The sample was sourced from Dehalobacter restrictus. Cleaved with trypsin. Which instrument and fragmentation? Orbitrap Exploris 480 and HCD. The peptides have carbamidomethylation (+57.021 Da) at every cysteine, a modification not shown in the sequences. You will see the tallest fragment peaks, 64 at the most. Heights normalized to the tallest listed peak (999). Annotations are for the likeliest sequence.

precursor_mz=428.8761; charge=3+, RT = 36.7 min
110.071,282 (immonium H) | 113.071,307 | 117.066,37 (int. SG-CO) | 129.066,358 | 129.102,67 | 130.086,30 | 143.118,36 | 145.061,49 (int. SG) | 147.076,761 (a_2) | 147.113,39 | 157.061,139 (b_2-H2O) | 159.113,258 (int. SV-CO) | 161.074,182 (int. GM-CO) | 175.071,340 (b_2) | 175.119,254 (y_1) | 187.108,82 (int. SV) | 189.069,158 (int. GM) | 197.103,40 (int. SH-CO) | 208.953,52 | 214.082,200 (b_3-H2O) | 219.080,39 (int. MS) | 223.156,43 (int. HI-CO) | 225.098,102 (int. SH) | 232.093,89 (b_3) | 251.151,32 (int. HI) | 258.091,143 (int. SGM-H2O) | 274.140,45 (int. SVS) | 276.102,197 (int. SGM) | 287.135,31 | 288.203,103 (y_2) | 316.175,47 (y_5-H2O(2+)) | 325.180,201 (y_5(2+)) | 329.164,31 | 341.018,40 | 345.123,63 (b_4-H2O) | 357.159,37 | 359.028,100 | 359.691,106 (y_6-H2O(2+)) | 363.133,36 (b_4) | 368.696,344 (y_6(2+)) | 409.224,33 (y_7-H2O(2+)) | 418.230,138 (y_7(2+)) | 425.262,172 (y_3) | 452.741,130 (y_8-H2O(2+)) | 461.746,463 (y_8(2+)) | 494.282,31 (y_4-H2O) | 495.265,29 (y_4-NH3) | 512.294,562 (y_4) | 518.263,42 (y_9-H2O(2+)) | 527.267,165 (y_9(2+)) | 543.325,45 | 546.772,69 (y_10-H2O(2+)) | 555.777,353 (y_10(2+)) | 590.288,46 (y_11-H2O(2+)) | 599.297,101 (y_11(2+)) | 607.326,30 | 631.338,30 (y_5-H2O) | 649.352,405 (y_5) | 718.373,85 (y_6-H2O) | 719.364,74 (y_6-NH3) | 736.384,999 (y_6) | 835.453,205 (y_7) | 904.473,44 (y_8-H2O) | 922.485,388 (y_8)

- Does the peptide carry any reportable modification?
  No, there is none to report.

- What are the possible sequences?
  SSGMSVSHSHIR [near certain, 99%]

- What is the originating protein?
  Large ribosomal subunit protein bL28 (rpmB, A0A857DHM6), residues 13 to 24.

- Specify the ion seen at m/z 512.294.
  The m/z 512.294 peak is y_4, meaning the last 4 residues (SHIR), charge 1+.

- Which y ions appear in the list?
  y1, y2, y3, y4, y5, y6, y7, y8, y9, y10 and y11.